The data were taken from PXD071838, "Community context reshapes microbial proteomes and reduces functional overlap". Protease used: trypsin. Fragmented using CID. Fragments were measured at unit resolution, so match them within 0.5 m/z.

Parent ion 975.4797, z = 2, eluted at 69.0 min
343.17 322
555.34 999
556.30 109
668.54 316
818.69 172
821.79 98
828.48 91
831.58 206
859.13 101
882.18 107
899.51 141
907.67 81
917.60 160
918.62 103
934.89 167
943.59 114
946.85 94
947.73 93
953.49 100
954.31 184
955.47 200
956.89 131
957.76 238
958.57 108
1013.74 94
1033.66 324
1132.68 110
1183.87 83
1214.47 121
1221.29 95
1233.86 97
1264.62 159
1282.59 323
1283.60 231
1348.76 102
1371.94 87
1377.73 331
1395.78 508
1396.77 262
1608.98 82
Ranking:
1. IVELM[+15.9949]DTVDSYIPDPAR (99%)
Modifications: oxidation on M5
Monoisotopic mass: 1948.9452 Da
Matched intensity: 67%
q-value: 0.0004
Protein match: Elongation factor Tu (tuf, A0A1M5ZS90)
Position in protein: 190-206
Species: Butyrivibrio fibrisolvens
Measured neutral mass: 1948.945 Da
Annotation: 343.17 y3 | 555.34 y5 | 556.30 y5 13C | 668.54 y6 | 818.69 b7 | 831.58 y7 | 899.51 b8-H2O | 917.60 b8 | 1033.66 y9 | 1132.68 y10 | 1233.86 y11 | 1264.62 b11-H2O | 1282.59 b11 | 1283.60 b11 13C | 1348.76 y12 | 1377.73 b12-H2O | 1395.78 b12 | 1396.77 b12 13C | 1608.98 y14